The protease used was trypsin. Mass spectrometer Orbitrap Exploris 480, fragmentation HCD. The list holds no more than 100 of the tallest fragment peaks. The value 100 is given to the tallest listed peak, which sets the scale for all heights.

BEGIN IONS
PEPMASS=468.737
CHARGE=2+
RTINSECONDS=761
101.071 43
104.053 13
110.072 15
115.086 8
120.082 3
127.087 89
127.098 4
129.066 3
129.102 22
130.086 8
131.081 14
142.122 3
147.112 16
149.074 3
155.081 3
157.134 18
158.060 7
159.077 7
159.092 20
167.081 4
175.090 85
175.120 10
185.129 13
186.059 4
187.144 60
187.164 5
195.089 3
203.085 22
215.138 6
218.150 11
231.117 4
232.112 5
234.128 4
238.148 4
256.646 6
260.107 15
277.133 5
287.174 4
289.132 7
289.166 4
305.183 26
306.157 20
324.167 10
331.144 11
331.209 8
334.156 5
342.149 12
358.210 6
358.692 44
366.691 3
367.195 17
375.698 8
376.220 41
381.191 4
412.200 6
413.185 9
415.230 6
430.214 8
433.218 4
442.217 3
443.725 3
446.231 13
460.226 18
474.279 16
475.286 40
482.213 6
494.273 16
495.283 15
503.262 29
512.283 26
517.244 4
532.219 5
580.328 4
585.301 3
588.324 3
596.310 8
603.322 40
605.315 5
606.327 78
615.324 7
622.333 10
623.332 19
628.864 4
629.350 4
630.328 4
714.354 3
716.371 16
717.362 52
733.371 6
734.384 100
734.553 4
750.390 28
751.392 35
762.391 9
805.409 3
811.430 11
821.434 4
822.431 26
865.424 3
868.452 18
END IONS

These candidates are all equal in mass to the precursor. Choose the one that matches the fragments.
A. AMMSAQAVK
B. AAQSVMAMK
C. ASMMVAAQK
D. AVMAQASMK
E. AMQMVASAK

Best fit: E

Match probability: 99%
Annotation: 147.112 -> y1; 218.150 -> y2; 305.183 -> y3; 376.220 -> y4; 475.286 -> y5; 238.148 -> y5++; 606.327 -> y6; 734.384 -> y7; 865.424 -> y8; 433.218 -> y8++; 203.085 -> b2; 331.144 -> b3; 129.102 -> y1-H2O; 130.086 -> y1-NH3; 287.174 -> y3-H2O; 358.210 -> y4-H2O; 588.324 -> y6-H2O; 716.371 -> y7-H2O; 717.362 -> y7-NH3; 358.692 -> y7-H2O++; 175.090 -> a2; 460.226 -> parent-NH3++; 430.214 -> internal-QMVA; 101.071 -> immonium Q; 104.053 -> immonium M
Further peaks fit a co-eluting peptide: LAQQYGVR/2 at m/z 467.76, with 175.120 -> y1; 185.129 -> b2; 331.209 -> y3; 494.273 -> y4; 622.333 -> y5; 750.390 -> y6